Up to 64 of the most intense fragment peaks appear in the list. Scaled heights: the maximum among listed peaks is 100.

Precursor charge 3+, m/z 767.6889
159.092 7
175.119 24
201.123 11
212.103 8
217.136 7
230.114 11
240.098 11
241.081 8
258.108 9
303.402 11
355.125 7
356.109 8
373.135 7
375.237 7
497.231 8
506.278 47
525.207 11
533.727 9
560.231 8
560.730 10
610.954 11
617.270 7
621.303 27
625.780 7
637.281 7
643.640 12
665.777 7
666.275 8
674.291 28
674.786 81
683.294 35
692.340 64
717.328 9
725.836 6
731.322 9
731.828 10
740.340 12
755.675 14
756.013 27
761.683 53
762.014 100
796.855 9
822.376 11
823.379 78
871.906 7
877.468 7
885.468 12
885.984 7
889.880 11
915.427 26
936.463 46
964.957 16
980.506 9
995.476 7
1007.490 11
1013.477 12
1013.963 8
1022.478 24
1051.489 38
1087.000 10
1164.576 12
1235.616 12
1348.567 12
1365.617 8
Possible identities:
- QEDVSVQLEALDIMADMLSR plus a potassium ion in place of a proton (+37.956 Da), site not determined (high)
Neutral mass: 2300.045 Da
Identified fragments: y1 175.12, LS internal 201.12, a2 230.11, b2-H2O 240.10, b2-NH3 241.08, b2 258.11, b3-H2O 355.13, b3-NH3 356.11, b3 373.14, y3 375.24, y4 506.28, y5 621.30, y6 692.34, p-H2O^3 761.68, p-NH3^3 762.01, y14^2 822.38, y7 823.38, y15^2 871.91, y16^2 915.43, y8 936.46, y17^2 964.96, y18-H2O^2 1013.48, y18-NH3^2 1013.96, y18^2 1022.48, y9 1051.49, y19^2 1087.00, y10 1164.58, y11 1235.62, b12-NH3 1348.57

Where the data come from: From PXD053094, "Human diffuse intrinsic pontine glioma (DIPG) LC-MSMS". The sample is from Homo sapiens. Experimental condition: material: anti-Flag immunoprecipitate from whole-cell lysate; extract: Flag affinity pull-down, SDS-PAGE gel bands. The proteins had been digested by trypsin. Recorded with HCD fragmentation (instrument: Q Exactive HF).